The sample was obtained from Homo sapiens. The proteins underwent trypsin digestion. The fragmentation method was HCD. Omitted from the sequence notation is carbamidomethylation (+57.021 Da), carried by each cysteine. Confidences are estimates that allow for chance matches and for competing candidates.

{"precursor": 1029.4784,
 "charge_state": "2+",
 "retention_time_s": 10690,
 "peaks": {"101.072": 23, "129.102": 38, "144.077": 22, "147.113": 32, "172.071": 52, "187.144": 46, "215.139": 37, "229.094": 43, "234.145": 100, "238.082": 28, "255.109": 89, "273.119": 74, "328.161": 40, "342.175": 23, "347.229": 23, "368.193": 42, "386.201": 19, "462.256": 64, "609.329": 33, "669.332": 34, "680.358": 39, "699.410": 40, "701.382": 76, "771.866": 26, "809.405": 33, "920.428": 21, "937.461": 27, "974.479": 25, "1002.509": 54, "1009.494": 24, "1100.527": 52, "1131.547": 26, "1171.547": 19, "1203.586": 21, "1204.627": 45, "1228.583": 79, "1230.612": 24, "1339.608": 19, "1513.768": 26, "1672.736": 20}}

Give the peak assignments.
y1: 147.113
y2: 234.145
y3: 347.229
y4: 462.256
y5: 609.329
y6: 680.358
y7: 809.405
y8: 937.461
y9: 1100.527
y10: 1171.547
y11: 1228.583
y15: 1672.736
b1: 172.071
b2: 273.119
b3: 386.201
y1-H2O: 129.102
y8-NH3: 920.428
y12-NH3: 1339.608
b2-H2O: 255.109
b3-H2O: 368.193
a1: 144.077
TI-CO internal: 187.144
TI internal: 215.139
imm(Q): 101.072

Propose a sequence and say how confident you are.
(carb)-QTIDNSQGAYQEAFDISK
Confidence: high, 99%